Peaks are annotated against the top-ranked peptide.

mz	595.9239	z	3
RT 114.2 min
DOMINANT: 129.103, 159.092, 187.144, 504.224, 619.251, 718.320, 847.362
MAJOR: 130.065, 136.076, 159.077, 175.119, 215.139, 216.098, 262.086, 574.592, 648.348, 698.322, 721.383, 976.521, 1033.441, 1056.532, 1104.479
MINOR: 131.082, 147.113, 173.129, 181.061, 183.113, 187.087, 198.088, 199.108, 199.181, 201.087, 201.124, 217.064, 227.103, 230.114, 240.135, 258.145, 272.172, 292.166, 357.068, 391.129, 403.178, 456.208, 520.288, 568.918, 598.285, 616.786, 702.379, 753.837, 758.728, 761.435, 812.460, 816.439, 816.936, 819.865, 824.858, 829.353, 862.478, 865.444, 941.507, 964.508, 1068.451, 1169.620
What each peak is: 175.119 [y1], 403.178 [y2], 504.224 [y3], 619.251 [y4], 718.320 [y5], 847.362 [y6], 1033.441 [y7], 1104.479 [y8], 616.786 [y9²⁺], 698.322 [y10²⁺], 819.865 [y12²⁺], 262.086 [b2], 391.129 [b3], 1068.451 [b8], 829.353 [y6-H2O], 753.837 [y11-H2O²⁺], 198.088 [b2-CH4SO], 574.592 [p-CH4SO³⁺], 292.166 [internal YK], 136.076 [immonium Y], 159.092 [immonium W]
Call: M[Oxidation]NEYKAWEVDTC[Nethylmaleimide]R
Confidence: 99%
PTMs: oxidation on M1 and N-ethylmaleimide on C12; Theoretical neutral mass: 1784.7498 Da; Explained intensity: 45%; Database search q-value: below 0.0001; Species: Drosophila melanogaster
Further peaks fit a co-eluting peptide: TLNTIQFTPR (2+), giving 215.139 [b2], 272.172 [y2], 520.288 [y4], 648.348 [y5], 761.435 [y6], 862.478 [y7], 976.521 [y8]

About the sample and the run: The origin of the sample is Drosophila melanogaster. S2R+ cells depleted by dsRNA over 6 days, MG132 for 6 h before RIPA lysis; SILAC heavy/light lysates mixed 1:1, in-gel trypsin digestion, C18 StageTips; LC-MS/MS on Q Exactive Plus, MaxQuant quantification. Sample conditions: strain: S2R+; material: cells; genotype: control knockdown (lacZ dsRNA). Protein cleavage by trypsin. Instrument and fragmentation method: Q Exactive Plus, HCD.